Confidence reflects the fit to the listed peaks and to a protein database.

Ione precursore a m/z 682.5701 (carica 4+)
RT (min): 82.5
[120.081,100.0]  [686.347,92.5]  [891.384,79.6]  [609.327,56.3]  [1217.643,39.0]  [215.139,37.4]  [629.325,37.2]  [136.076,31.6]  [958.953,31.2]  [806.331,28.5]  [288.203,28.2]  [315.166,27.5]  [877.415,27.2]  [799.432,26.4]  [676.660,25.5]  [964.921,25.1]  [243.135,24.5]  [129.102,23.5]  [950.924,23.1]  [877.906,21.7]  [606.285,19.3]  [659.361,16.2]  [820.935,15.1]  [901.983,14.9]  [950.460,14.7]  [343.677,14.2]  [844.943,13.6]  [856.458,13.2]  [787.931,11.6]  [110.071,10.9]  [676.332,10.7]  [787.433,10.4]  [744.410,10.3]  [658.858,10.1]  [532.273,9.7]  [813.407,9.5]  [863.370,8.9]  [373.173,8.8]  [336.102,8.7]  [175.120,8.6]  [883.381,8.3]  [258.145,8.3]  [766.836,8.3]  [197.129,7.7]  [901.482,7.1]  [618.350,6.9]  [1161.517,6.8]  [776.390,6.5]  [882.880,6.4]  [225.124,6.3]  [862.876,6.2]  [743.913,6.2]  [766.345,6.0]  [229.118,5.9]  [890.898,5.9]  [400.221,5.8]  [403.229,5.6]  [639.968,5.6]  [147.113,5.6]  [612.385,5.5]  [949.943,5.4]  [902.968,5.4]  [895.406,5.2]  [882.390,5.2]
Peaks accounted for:
110.071 → H immonium
120.081 → F immonium
136.076 → Y immonium
175.120 → y1+
229.118 → int IN(+0.98)
288.203 → y2+
315.166 → y5++
343.677 → y6++
400.221 → y7++
403.229 → y3+
532.273 → y4+
629.325 → y5+
686.347 → y6+
799.432 → y7+
806.331 → b13++
862.876 → b14++
863.370 → b14++ isotope
891.384 → b15++
964.921 → b16++
1161.517 → b9+
Match: YSHDFNFHIN(+0.98)YGDLGFLGPEDLR
Probability correct: 75%
Alternative assignments: YSHDFN(+0.98)FHINYGDLGFLGPEDLR (15%)
Protein: Hypoxia up-regulated protein 1 (Hyou1, Q9JKR6); Taxon: Mus musculus

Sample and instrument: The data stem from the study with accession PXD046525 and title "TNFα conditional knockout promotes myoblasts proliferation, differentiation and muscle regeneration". The sample was obtained from Mus musculus. Conditions of this sample: material: primary myoblasts; genotype: floxed control (Tnf flox); time: 2 days differentiation; extract: cytoplasmic protein fraction. The proteins had been digested by trypsin. Note that the data were acquired on Orbitrap Exploris 480 with HCD fragmentation.